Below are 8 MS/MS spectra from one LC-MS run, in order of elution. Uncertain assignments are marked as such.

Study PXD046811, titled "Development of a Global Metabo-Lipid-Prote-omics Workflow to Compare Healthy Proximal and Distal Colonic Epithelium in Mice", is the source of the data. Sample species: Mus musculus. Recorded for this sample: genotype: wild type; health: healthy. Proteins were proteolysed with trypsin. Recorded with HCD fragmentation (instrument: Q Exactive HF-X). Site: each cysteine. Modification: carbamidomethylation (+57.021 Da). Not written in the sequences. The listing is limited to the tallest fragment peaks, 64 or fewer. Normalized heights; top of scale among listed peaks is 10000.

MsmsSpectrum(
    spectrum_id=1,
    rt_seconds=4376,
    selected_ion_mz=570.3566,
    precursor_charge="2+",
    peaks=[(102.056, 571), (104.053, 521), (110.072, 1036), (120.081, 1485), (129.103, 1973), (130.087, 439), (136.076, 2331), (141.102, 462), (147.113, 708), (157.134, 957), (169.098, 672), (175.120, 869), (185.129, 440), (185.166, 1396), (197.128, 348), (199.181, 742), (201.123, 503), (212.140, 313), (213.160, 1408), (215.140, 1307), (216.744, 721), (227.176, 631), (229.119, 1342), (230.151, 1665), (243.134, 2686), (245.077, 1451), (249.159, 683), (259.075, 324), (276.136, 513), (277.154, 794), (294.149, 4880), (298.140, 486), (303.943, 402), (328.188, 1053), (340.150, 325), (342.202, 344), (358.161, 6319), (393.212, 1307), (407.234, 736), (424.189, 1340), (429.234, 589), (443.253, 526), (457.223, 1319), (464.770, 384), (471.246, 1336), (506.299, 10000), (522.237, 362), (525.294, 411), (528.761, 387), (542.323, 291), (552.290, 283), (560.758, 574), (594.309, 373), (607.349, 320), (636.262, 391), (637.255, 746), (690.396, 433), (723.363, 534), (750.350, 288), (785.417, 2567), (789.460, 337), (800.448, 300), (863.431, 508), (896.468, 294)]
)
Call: LIIWSPVRR (90%)
Chemical formula: C54H90N16O11 | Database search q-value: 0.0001 | From protein: Glutathione peroxidase 2 (Gpx2, Q9JHC0) | Position in protein: 139-147 | Protein's organism: Mus musculus | Order taken from the database: W4-R8
Assigned peaks: y1 = 175.120, y6 = 800.448, b2 = 227.176, a2 = 199.181

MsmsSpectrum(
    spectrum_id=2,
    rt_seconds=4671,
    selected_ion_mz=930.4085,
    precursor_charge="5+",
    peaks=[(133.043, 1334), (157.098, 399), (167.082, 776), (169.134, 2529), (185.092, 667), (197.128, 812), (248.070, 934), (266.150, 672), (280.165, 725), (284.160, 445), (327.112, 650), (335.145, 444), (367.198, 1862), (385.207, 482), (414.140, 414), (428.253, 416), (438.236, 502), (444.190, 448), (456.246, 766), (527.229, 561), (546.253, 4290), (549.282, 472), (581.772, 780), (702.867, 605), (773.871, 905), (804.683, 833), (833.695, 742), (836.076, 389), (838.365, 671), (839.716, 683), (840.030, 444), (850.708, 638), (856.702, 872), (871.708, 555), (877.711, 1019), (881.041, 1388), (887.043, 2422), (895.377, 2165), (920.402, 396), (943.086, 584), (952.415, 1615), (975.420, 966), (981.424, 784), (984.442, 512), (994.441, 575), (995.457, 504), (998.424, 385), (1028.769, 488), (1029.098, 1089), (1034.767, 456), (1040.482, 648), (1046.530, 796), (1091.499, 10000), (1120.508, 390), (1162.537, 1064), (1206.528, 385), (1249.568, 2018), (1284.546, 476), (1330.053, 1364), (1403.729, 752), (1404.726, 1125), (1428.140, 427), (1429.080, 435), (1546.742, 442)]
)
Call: KPDFCPLQCPAHSHYQLCGDSCPVSCPSLSAPVGCETICR (90%)
Chemical formula: C193H299N57O63S7 | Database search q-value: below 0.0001 | Order taken from the database: K1-L17, C18-D20, P23-V24, P27-L29, G34-E36, T37-R40
Assigned peaks: y4 = 549.282, y7 = 895.377, y8 = 994.441, y9 = 1091.499, y9^2+ = 546.253, y10 = 1162.537, y10^2+ = 581.772, y11 = 1249.568, y14 = 1546.742, y14^2+ = 773.871, y18^2+ = 995.457, b17^2+ = 1040.482, b20^2+ = 1206.528, b20^3+ = 804.683, b21^3+ = 833.695, b22^2+ = 1330.053, b22^3+ = 887.043, b24^3+ = 952.415, b25^3+ = 981.424, b26^3+ = 1034.767, b16-17^2+ = 975.420, internal-VG = 157.098, internal-PS-18 = 167.082, internal-PV-28 = 169.134, internal-PS = 185.092, internal-PV = 197.128, internal-SC = 248.070, internal-PVS-18 = 266.150, internal-PVS = 284.160, internal-PSLS = 385.207, internal-SCPV = 444.190, internal-PSLSA = 456.246, immonium C(cam) = 133.043

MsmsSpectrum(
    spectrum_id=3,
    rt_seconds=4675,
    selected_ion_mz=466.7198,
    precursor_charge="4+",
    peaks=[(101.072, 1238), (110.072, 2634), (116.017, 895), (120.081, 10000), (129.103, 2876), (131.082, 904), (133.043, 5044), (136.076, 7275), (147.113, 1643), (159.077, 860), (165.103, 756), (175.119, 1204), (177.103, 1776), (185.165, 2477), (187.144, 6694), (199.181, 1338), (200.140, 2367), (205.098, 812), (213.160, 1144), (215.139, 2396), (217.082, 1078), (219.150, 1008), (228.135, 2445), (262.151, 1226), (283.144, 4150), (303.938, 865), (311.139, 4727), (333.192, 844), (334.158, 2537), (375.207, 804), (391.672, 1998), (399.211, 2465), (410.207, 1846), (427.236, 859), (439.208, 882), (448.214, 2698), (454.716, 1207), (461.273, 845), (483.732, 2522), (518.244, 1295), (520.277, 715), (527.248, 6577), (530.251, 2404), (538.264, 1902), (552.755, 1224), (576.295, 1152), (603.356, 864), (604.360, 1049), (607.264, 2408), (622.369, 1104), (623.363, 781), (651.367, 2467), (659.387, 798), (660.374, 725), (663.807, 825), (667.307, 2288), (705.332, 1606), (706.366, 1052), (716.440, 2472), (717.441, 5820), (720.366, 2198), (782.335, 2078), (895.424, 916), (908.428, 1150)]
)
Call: YFVQLCSALDHMHSR (99%)
Chemical formula: C81H122N24O23S2 | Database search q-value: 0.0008 | Order taken from the database: Y1-F2
Assigned peaks: y1 = 175.119, y2 = 262.151, y3 = 399.211, y4 = 530.251, y5 = 667.307, y5^2+ = 334.158, y6 = 782.335, y6^2+ = 391.672, y7 = 895.424, y7^2+ = 448.214, y8^2+ = 483.732, y9^2+ = 527.248, y10^2+ = 607.264, y11^2+ = 663.807, b2 = 311.139, b3 = 410.207, b4 = 538.264, y7-18^2+ = 439.208, y9-18^2+ = 518.244, a2 = 283.144, internal-SA-28 = 131.082, internal-SA = 159.077, internal-VQ-28 = 200.140, internal-VQ = 228.135, immonium Q = 101.072, immonium H = 110.072, immonium F = 120.081, immonium C(cam) = 133.043, immonium Y = 136.076

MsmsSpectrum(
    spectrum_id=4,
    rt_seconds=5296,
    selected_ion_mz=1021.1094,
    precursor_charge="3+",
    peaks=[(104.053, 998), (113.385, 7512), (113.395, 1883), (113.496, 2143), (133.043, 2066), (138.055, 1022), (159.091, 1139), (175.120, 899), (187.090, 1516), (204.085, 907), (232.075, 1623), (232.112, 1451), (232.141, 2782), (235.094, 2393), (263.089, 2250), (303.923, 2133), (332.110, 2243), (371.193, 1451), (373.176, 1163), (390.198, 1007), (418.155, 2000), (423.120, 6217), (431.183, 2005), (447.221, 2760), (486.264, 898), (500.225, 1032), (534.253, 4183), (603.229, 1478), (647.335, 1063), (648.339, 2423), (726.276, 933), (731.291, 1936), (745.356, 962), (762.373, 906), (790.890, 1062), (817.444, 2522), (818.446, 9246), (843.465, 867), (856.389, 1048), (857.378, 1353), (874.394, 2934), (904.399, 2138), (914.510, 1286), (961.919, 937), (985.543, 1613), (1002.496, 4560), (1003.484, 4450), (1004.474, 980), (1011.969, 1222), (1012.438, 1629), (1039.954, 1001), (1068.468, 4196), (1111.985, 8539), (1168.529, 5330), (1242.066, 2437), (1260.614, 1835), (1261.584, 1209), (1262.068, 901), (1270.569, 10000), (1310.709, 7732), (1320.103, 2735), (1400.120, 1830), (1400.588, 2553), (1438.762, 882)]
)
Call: MMCVGFLSGGVDSCQGDSGGPLSSAEKDGR (90%)
Chemical formula: C122H197N37O47S4 | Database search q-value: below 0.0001 | From protein: Suppressor of tumorigenicity 14 protein homolog (St14, P56677) | Position in protein: 788-817 | Protein's organism: Mus musculus | Order taken from the database: G10-V11, S13-D17, S18-S23, S24-D28
Assigned peaks: y1 = 175.120, y2 = 232.141, y7 = 762.373, y13 = 1260.614, y18^2+ = 904.399, y19^2+ = 961.919, y21^2+ = 1039.954, y22^2+ = 1068.468, y23^2+ = 1111.985, y24^2+ = 1168.529, y25^2+ = 1242.066, y26^2+ = 1270.569, y27^2+ = 1320.103, y28^2+ = 1400.120, b2 = 263.089, b3 = 423.120, b6 = 726.276, y7-17 = 745.356, y7-17^2+ = 373.176, y26-17^2+ = 1262.068, a2 = 235.094, immonium M = 104.053, immonium C(cam) = 133.043

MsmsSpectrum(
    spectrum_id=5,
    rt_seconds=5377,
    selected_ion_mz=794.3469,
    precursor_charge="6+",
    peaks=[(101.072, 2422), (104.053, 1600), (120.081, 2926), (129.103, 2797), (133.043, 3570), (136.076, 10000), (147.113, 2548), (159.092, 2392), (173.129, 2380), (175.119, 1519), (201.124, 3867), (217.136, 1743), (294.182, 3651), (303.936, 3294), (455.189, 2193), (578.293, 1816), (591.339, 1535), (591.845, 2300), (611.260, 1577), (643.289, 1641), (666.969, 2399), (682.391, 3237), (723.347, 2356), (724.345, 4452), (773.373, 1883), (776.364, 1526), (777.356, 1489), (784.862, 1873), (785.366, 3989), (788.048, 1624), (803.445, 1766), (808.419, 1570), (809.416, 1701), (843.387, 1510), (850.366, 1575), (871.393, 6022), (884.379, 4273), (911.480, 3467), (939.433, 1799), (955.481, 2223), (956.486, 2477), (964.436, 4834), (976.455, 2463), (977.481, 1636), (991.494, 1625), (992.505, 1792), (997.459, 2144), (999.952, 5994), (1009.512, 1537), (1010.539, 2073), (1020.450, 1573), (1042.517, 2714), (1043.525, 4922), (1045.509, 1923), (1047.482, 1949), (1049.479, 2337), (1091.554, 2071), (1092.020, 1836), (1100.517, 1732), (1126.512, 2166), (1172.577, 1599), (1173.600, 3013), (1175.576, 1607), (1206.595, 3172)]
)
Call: NHIMDLCIECQANQASATSEECTVAWGVCNHAFHFHCISR (90%)
Chemical formula: C198H298N62O64S6 | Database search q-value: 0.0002 | From protein: E3 ubiquitin-protein ligase RBX1 (Rbx1, P62878) | Position in protein: 47-86 | Protein's organism: Mus musculus | Order taken from the database: N1-D5, C10-T23, G27-S39
Assigned peaks: y1 = 175.119, y14^2+ = 871.393, y15^2+ = 964.436, y15^3+ = 643.289, y16^2+ = 999.952, y16^3+ = 666.969, y17^2+ = 1049.479, b5 = 611.260, b6 = 724.345, b7 = 884.379, b8 = 997.459, b9 = 1126.512, y7-17 = 939.433, immonium Q = 101.072, immonium M = 104.053, immonium F = 120.081, immonium C(cam) = 133.043, immonium W = 159.092

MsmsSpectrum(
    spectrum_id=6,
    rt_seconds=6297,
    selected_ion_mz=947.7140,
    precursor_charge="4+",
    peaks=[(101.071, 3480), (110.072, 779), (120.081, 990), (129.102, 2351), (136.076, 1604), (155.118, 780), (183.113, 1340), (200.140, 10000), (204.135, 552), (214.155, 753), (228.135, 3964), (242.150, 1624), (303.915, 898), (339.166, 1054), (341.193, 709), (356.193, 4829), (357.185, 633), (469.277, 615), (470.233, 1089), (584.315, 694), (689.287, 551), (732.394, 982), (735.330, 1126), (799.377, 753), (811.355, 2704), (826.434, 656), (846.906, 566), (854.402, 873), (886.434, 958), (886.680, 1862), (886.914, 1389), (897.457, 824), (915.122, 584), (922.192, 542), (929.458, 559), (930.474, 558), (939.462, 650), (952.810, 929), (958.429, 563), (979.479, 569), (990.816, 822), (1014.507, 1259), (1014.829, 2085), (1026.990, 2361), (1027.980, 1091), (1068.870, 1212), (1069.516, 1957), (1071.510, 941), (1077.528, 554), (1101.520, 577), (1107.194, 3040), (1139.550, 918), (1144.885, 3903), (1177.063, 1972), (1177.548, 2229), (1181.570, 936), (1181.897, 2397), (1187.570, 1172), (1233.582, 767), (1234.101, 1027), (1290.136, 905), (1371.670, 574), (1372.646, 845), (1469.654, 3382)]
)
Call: NLQLDYADLYLIHYPVQMKPGEDLFPEDEHGK (99%)
Chemical formula: C173H255N41O53S | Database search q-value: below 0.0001 | From protein: Aldo-keto reductase family 1, member C19 (Akr1c19, G3X9Y6) | Position in protein: 105-136 | Protein's organism: Mus musculus | Order taken from the database: N1-L2, D5-Y6, D8-L9, H13-Y14, P15-M18, P20-D23, P26-D28, G31-K32
Assigned peaks: y2 = 204.135, y3 = 341.193, y4 = 470.233, y7 = 811.355, y8 = 958.429, y9 = 1071.510, y13 = 1469.654, y13^2+ = 735.330, y14^2+ = 799.377, y18^2+ = 1026.990, y20^2+ = 1177.063, y21^2+ = 1233.582, y22^2+ = 1290.136, y23^2+ = 1371.670, y25^3+ = 990.816, y26^3+ = 1014.507, y28^3+ = 1107.194, y29^3+ = 1144.885, y30^3+ = 1187.570, b2 = 228.135, b3 = 356.193, b4 = 469.277, y1-18 = 129.102, b3-17 = 339.166, a2 = 200.140, internal-LQ-28 = 214.155, internal-LQ = 242.150, immonium Q = 101.071, immonium H = 110.072, immonium F = 120.081, immonium Y = 136.076

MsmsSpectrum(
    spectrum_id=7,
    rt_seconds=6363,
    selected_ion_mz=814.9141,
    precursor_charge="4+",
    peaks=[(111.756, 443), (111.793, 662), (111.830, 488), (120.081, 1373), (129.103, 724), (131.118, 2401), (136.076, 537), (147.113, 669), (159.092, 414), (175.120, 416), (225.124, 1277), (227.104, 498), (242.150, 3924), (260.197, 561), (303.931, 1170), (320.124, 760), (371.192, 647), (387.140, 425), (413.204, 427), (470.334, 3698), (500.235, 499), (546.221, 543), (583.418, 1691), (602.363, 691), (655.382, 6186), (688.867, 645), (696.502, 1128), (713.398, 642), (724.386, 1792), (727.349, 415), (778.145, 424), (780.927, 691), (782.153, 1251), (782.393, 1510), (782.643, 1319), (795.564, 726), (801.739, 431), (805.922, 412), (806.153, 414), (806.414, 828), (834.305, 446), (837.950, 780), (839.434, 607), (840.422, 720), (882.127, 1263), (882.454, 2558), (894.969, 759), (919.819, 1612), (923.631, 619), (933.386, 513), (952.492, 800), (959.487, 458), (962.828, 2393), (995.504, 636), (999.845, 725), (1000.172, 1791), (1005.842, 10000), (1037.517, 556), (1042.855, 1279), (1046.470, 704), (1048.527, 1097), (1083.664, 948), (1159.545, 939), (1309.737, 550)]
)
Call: LQEEIQLREEAENNLAAFRADVDAATLAR (90%)
Chemical formula: C138H226N42O49 | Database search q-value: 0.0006 | From protein: Desmin (Des, P31001) | Position in protein: 193-221 | Protein's organism: Mus musculus | Order taken from the database: R8-A11, A17-D23, A24-A28
Assigned peaks: y1 = 175.120, y6 = 602.363, y13^2+ = 688.867, y14^2+ = 724.386, y15^2+ = 780.927, y16^2+ = 837.950, y17^2+ = 894.969, y18^2+ = 959.487, y22^3+ = 801.739, y23^3+ = 839.434, y24^3+ = 882.127, y25^3+ = 919.819, y26^3+ = 962.828, y27^3+ = 1005.842, y28^3+ = 1048.527, b2 = 242.150, b3 = 371.192, b4 = 500.235, b2-17 = 225.124, immonium F = 120.081, y24^3+ isotope = 882.454
Probably co-isolated: FGDPECQVILPLLK (2+, m/z 814.94): y1 = 147.113, y2 = 260.197, b3 = 320.124, y4 = 470.334, b5 = 546.221, y5 = 583.418, y6 = 696.502, b7 = 834.305, y8 = 923.631, y9 = 1083.664, b10 = 1159.545

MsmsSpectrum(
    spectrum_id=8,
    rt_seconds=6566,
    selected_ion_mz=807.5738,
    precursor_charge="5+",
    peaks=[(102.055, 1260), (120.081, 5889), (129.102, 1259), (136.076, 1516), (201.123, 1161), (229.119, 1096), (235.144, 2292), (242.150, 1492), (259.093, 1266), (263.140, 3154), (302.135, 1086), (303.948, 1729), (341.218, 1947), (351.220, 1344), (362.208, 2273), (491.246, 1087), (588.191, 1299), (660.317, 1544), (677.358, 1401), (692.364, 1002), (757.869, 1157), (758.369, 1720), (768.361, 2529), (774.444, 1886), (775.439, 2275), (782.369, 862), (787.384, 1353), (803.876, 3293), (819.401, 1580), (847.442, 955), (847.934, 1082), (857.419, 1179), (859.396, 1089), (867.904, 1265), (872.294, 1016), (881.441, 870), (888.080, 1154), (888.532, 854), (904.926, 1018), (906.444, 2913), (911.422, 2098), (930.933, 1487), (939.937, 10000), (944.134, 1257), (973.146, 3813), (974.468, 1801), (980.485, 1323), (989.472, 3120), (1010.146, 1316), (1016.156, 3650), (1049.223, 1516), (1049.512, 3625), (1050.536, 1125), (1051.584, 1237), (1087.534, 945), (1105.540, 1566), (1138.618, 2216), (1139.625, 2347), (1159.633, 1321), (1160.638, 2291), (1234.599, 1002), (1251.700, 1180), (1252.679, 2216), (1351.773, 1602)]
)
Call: DDNNESDVVESLDEIYHTGTFAQIHEMQDLGDKLR (60%)
Assigned peaks: y6^2+ = 351.220, y20^3+ = 787.384, y23^3+ = 906.444, y24^3+ = 944.134, y25^3+ = 973.146, y26^3+ = 1016.156, b5 = 588.191, b8-17 = 872.294, internal-SDV = 302.135, immonium E = 102.055, immonium F = 120.081, immonium Y = 136.076